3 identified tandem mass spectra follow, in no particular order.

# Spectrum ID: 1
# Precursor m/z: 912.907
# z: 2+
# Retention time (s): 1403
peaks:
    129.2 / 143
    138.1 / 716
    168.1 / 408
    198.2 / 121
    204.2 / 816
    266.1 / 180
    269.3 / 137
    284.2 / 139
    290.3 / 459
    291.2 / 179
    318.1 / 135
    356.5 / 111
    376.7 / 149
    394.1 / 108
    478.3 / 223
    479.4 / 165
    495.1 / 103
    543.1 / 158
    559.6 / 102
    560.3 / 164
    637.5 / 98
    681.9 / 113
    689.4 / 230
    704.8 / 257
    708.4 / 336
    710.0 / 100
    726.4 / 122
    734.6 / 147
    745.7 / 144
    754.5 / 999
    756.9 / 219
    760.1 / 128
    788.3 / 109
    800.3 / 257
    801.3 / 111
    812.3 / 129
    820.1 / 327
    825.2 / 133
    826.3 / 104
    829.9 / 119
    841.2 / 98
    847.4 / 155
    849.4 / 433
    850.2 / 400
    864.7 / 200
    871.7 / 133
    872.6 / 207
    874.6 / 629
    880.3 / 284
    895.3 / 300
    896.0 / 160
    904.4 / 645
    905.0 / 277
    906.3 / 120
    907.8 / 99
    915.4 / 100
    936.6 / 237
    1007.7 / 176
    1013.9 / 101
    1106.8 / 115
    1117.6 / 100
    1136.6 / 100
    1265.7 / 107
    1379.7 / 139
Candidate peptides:
1) WMKNEEALDTESSER (confidence 99%)
Fragment ions:
m/z 478.3: y4
m/z 708.4: y6
m/z 936.6: y8
m/z 1007.7: y9
m/z 1136.6: y10
m/z 1265.7: y11
m/z 1379.7: y12
m/z 754.5: y13^2
m/z 820.1: y14^2
m/z 318.1: b2
m/z 560.3: b4
m/z 689.4: b5
m/z 1117.6: b9
m/z 290.3: a2
m/z 904.4: prec-H2O^2

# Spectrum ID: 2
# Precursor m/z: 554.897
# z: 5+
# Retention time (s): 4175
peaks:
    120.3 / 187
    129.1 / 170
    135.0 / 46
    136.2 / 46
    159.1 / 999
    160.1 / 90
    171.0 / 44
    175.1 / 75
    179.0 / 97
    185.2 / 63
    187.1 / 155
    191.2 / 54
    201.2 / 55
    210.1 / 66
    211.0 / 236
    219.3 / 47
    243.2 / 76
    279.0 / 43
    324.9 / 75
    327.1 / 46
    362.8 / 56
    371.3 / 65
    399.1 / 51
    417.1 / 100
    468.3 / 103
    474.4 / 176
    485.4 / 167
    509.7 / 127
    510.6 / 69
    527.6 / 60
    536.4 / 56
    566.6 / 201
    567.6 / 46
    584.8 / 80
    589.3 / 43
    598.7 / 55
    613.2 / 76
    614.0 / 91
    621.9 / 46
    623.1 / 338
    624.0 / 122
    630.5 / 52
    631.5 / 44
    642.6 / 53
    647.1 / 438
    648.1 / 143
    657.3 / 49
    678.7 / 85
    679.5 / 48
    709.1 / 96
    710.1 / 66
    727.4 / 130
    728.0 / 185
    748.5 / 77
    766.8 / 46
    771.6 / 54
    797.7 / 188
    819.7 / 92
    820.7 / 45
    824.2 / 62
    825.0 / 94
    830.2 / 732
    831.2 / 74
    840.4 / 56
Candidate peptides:
1) SVPPFLRTHGFDGLDLAWLYPGRR (confidence 99%)
Fragment ions:
m/z 175.1: y1
m/z 485.4: y4
m/z 474.4: y7^2
m/z 566.6: y9^2
m/z 709.1: y12^2
m/z 830.2: y21^3
m/z 187.1: b2
m/z 468.3: y4-NH3
m/z 797.7: y20^3 or b7
m/z 120.3: F immonium
m/z 136.2: Y immonium
m/z 159.1: W immonium

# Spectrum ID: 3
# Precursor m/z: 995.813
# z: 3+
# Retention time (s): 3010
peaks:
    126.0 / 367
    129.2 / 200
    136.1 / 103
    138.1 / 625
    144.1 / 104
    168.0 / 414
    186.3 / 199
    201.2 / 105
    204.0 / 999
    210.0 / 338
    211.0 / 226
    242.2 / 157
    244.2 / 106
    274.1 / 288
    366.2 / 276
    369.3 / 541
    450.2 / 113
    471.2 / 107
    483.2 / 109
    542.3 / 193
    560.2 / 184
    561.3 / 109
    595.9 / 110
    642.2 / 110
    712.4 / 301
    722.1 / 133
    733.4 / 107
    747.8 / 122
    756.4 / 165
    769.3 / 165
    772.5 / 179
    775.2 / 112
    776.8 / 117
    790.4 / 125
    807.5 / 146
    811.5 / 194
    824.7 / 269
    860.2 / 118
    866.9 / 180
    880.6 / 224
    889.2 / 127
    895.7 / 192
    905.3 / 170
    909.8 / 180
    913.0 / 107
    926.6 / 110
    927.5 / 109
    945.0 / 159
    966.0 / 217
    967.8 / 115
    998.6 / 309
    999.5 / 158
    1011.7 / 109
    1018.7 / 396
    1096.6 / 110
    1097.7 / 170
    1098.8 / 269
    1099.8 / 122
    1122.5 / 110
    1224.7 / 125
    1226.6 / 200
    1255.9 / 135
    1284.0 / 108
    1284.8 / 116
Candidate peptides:
1) ATDSGQPPLHEDTDIAIQVADVNDNPPR (confidence 90%)
Fragment ions:
m/z 369.3: y3
m/z 483.2: y4
m/z 242.2: y4^2
m/z 712.4: y6
m/z 811.5: y7
m/z 926.6: y8
m/z 1096.6: y10
m/z 1224.7: y11
m/z 560.2: b6
m/z 542.3: b6-H2O

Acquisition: Sample from Homo sapiens. enzyme=trypsin. What were the spectra measured on? Orbitrap Fusion. The fragment scans are low resolution (about ±0.5 m/z).